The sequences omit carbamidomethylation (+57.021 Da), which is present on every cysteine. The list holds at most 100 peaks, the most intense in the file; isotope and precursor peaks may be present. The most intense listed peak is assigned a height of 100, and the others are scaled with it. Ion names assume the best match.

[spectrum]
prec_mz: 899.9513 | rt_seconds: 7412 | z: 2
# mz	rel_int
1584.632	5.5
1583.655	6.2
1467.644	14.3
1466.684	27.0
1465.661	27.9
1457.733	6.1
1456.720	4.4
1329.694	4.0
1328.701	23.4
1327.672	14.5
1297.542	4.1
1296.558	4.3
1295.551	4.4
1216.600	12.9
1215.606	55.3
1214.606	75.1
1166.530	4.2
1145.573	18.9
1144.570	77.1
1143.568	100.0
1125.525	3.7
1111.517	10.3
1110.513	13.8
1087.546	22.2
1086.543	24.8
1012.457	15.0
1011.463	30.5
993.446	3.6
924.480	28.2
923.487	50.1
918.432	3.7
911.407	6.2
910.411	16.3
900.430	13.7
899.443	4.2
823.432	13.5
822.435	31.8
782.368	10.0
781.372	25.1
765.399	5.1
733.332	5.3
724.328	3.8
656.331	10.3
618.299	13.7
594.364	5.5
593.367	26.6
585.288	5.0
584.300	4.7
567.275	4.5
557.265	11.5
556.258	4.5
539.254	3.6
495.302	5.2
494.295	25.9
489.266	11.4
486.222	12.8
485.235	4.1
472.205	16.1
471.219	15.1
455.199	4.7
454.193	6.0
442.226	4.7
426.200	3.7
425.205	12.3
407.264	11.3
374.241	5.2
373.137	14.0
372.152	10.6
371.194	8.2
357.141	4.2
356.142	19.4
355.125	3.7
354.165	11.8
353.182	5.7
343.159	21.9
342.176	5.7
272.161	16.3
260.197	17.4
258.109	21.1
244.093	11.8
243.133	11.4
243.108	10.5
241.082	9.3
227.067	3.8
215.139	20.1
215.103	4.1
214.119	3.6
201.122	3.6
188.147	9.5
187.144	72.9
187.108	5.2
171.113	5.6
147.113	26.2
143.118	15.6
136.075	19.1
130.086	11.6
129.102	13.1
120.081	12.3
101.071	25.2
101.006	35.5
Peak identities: 147.113 -> y1; 260.197 -> y2; 407.264 -> y3; 494.295 -> y4; 593.367 -> y5; 765.399 -> y7; 822.435 -> y8; 923.487 -> y9; 1086.543 -> y10; 1143.568 -> y11; 1214.606 -> y12; 1327.672 -> y13; 1456.720 -> y14; 215.103 -> b2; 343.159 -> b3; 472.205 -> b4; 585.288 -> b5; 656.331 -> b6; 129.102 -> y1-H2O; 130.086 -> y1-NH3; 454.193 -> b4-H2O; 567.275 -> b5-H2O; 187.108 -> a2; 215.139 -> int. EL-CO; 243.133 -> int. EL; 244.093 -> int. N[Deamidated]Q; 258.109 -> int. QE; 353.182 -> int. QEL-H2O; 355.125 -> int. N[Deamidated]QE-H2O; 371.194 -> int. QEL; 373.137 -> int. N[Deamidated]QE; 442.226 -> int. QELA; 486.222 -> int. N[Deamidated]QEL; 101.071 -> Imm-Q; 120.081 -> Imm-F; 136.075 -> Imm-Y; 495.302 -> y4 isotope; 823.432 -> y8 isotope; 1087.546 -> y10 isotope; 1144.570 -> y11 isotope; 1145.573 -> y11 2nd isotope; 1215.606 -> y12 isotope; 1216.600 -> y12 2nd isotope; 1457.733 -> y14 isotope
First choice: VN[Deamidated]QELAGYTGGDVSFIK (0.95)
Molecular formula: C80H123N19O28
Error: +5.3 ppm
Intensity explained: 58%
Taxon: Homo sapiens

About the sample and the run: organism=Homo sapiens. Experimental condition: method: Q Exactive, LC-MS/MS. Enzymatic digestion was performed using trypsin. Fragmentation: HCD.